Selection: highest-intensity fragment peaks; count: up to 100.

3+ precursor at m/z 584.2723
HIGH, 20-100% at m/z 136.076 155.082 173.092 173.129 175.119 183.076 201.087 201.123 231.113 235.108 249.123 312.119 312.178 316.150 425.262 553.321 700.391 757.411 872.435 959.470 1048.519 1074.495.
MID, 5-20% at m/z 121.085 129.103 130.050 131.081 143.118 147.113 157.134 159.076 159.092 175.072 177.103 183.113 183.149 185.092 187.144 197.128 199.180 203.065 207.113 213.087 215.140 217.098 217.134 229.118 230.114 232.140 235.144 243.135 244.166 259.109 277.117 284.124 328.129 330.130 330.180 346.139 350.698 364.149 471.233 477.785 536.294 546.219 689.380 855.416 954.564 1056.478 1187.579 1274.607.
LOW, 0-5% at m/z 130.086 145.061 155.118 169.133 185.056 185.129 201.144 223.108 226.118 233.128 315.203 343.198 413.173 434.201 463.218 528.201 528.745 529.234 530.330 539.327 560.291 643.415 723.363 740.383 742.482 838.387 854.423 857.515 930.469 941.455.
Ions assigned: y1 at 175.12 | y2 at 312.18 | y3 at 425.26 | y4 at 553.32 | y5 at 700.39 | y5^2 at 350.70 | y6 at 757.41 | y7 at 872.44 | y8 at 959.47 | y9 at 1074.50 | y10 at 1187.58 | y11 at 1274.61 | b2 at 201.09 | b3 at 330.13 | y4-NH3 at 536.29 | y6-NH3 at 740.38 | y7-NH3 at 855.42 | y8-H2O at 941.46 | y8-H2O^2 at 471.23 | y9-H2O at 1056.48 | y9-H2O^2 at 528.75 | y9-NH3^2 at 529.23 | b2-H2O at 183.08 | b3-H2O at 312.12 | b5-H2O at 546.22 | a2 at 173.09 | SL-CO internal at 173.13 | DS-CO internal at 175.07 | SL-H2O internal at 183.11 | DS-H2O internal at 185.06 | SL internal at 201.12 | DS internal at 203.07 | FS-CO internal at 207.11 | FS-H2O internal at 217.10 | LD internal at 229.12 | FS internal at 235.11 | EF-CO internal at 249.12 | EF-H2O internal at 259.11 | EF internal at 277.12 | SLD internal at 316.15 | EFS-H2O internal at 346.14 | EFS internal at 364.15 | FSLD internal at 463.22
Putative peptide: EAEFSLDSN[Deamidated]GFQIHR (99%)
Modifications: deamidation on N9; Chemical formula: C76H111N21O27; Calculated monoisotopic mass: 1749.7958 Da; Error: -0.4 ppm; Bonds covered: 13 of 14; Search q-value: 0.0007; Order taken from the database: E1-A2

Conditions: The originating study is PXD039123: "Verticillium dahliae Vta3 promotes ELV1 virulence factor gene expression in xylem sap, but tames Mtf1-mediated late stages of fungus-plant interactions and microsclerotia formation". Sampled organism(s): Verticillium dahliae JR2. Conditions of this sample: strain: JR2; material: mycelium; medium: potato dextrose medium; time: 5 days growth; extract: GFP-Trap pull-down eluate. The proteins had been digested by trypsin. MS/MS acquired on Q Exactive HF. The software merged each recognised isotope cluster into one peak at charge 1.